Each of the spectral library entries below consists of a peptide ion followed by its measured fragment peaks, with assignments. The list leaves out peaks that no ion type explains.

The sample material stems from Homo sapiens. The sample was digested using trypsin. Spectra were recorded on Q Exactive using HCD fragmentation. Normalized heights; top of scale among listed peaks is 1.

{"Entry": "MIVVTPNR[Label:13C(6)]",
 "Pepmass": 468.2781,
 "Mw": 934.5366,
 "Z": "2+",
 "peaks": [[104.0534, 0.21, "Imm-M"], [181.1399, 0.11, "y1"], [217.1375, 1.00, "a2"], [245.1324, 0.32, "b2"], [300.1940, 0.05, "internal-VVT"], [344.2013, 0.07, "b3"], [375.2093, 0.15, "y3-NH3"], [392.2359, 0.11, "y3"], [476.2569, 0.05, "y4-NH3"], [493.2841, 0.23, "y4"], [592.3522, 0.44, "y5"], [691.4213, 0.79, "y6"]]}
Conf.: confident

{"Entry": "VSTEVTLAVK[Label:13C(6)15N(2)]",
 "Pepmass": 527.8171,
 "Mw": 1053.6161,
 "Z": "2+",
 "peaks": [[102.0562, 0.24, "Imm-E"], [137.1169, 0.43, "y1-H2O"], [143.1183, 0.28, "internal-AV-CO"], [155.1279, 0.62, "y1"], [159.1133, 0.79, "a2"], [169.0987, 0.19, "b2-H2O"], [171.1133, 0.17, "internal-AV"], [173.1290, 0.22, "internal-VT-CO"], [183.1131, 0.21, "internal-VT-H2O"], [187.1081, 0.83, "b2"], [187.1451, 0.23, "internal-TL-CO"], [201.1244, 0.19, "internal-VT"], [203.1027, 0.33, "internal-TE-CO"], [213.0882, 0.19, "internal-TE-H2O"], [215.1404, 0.13, "internal-TL"], [231.0979, 0.32, "internal-TE"], [254.1958, 0.31, "y2"], [270.1466, 0.19, "b3-H2O"], [286.1780, 0.22, "internal-TLA"], [325.2336, 0.47, "y3"], [417.2023, 0.16, "b4"], [425.7620, 0.23, "y8-H2O++"], [438.3199, 0.21, "y4"], [519.2999, 0.15, "prec-NH3++"], [539.3705, 0.51, "y5"], [638.4362, 0.95, "y6"], [767.4784, 0.67, "y7"], [868.5281, 0.74, "y8"], [955.5593, 1.00, "y9"]]}
Conf.: confident